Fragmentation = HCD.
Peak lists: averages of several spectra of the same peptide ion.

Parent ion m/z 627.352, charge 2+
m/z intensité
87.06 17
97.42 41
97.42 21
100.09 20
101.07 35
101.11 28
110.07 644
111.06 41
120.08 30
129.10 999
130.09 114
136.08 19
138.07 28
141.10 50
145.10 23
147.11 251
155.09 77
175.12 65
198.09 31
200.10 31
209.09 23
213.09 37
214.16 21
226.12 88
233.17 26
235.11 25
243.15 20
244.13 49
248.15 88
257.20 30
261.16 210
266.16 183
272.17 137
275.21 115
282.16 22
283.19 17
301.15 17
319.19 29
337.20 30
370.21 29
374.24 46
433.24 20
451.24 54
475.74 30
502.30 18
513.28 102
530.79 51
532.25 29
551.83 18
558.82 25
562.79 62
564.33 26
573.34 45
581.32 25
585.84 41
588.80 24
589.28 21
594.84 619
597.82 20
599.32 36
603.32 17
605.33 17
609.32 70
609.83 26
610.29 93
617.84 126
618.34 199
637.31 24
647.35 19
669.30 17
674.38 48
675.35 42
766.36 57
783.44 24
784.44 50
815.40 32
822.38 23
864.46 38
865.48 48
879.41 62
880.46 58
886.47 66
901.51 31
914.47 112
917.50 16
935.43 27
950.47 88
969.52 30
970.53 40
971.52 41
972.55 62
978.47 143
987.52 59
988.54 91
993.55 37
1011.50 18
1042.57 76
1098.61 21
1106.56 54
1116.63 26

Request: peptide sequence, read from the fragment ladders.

For precursor m/z 627.352 and charge 2+: neutral mass 1252.689 Da.

Take water plus a proton (19.018) as the start and read the y series from the C-terminus:
y1 147.11: +128.09 = K
y2 261.16: +114.05 = N
y3 374.24: +113.08 = L/I
y ion 917.50: +543.26 = a gap (residues unknown)
y ion 988.54: +71.04 = A
y ion 1116.63: +128.09 = K
Last y -> MH+ (whole peptide): 137.07 = H

Starting from a proton (1.007), the b series reads from the N-terminus:
b2 266.16: +265.15 = a gap that may be H + K (this step gives no order)
b3 337.20: +71.04 = A
b4 451.24: +114.04 = N
b5 564.33: +113.09 = L/I
b ion 880.46: +316.13 = a gap (residues unknown)
b ion 993.55: +113.09 = L/I
Remaining mass between the last b ion and MH+ - H2O: 242.14 = a gap that may be E + L/I, or K + N (this step gives no order)

What the steps support is HKANL[gap 316.13]LNK; they leave the rest open. I and L are not distinguished.

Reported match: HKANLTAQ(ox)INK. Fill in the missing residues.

Gap 316.13 -> TAQ(ox) (316.138)
Whole peptide: calculated 1252.689 Da, measured 1252.689.

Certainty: 99%
Peak assignments:
m/z 147.11: y1
m/z 261.16: y2
m/z 374.24: y3
m/z 917.50: y8
m/z 988.54: y9
m/z 1116.63: y10
m/z 558.82: y10^2
m/z 266.16: b2
m/z 337.20: b3
m/z 451.24: b4
m/z 564.33: b5
m/z 880.46: b8
m/z 993.55: b9
m/z 129.10: y1-H2O
m/z 130.09: y1-NH3
m/z 243.15: y2-H2O
m/z 244.13: y2-NH3
m/z 970.53: y9-H2O
m/z 971.52: y9-NH3
m/z 248.15: b2-H2O
m/z 319.19: b3-H2O
m/z 618.34: parent-H2O^2
m/z 87.06: N immonium
m/z 101.11: K immonium
m/z 110.07: H immonium